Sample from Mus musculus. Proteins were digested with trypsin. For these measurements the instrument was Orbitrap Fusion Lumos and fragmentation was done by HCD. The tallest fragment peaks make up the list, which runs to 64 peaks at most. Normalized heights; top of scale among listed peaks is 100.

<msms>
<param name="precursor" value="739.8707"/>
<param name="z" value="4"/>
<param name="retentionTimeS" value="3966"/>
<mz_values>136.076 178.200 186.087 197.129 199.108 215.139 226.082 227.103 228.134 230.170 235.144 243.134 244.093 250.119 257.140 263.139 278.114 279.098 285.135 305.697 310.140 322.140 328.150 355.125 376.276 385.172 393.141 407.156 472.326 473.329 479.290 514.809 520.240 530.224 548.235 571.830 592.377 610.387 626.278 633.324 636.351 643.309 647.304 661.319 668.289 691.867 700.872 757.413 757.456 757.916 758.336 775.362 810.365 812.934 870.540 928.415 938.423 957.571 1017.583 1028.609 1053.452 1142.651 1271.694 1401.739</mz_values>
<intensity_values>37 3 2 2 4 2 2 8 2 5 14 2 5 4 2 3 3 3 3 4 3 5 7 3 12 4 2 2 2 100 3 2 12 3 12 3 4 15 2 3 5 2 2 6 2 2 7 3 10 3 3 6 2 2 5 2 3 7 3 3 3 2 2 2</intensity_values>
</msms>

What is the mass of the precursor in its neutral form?
Computed: 2955.454 Da. Method: (m/z − 1.00728) × 4.

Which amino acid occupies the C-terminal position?
K, lysine.

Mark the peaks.
376.276 (y1), 473.329 (y2), 610.387 (y3), 305.697 (y3 2+), 757.456 (y4), 870.540 (y5), 957.571 (y6), 479.290 (y6 2+), 1028.609 (y7), 514.809 (y7 2+), 1142.651 (y8), 571.830 (y8 2+), 1271.694 (y9), 636.351 (y9 2+), 700.872 (y10 2+), 757.413 (y11 2+), 263.139 (b2), 647.304 (b6), 810.365 (b7), 592.377 (y3-H2O), 691.867 (y10-H2O 2+), 812.934 (y12-NH3 2+), 235.144 (a2), 186.087 (internal NA), 199.108 (internal PE-CO), 215.139 (internal LE-CO), 227.103 (internal PE), 228.134 (internal IN), 243.134 (internal LE), 244.093 (internal DQ), 250.119 (internal NY-CO), 257.140 (internal FH-CO), 278.114 (internal NY), 279.098 (internal YD), 285.135 (internal FH), 310.140 (internal PET-H2O), 322.140 (internal TGY), 328.150 (internal PET), 385.172 (internal PETG), 393.141 (internal NYD), 407.156 (internal YDQ), 520.240 (internal YDQL), 548.235 (internal PETGY), 661.319 (internal PETGYI), 136.076 (imm. Y), 230.170 (tag ion), 757.916 (y11 2+ M+1)

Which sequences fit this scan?
VYPETGYINYDQLEENASLFHPK[TMT6plex] (confident, 99%)

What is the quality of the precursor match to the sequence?
m/z (calc) = 739.8696; error = +1.5 ppm.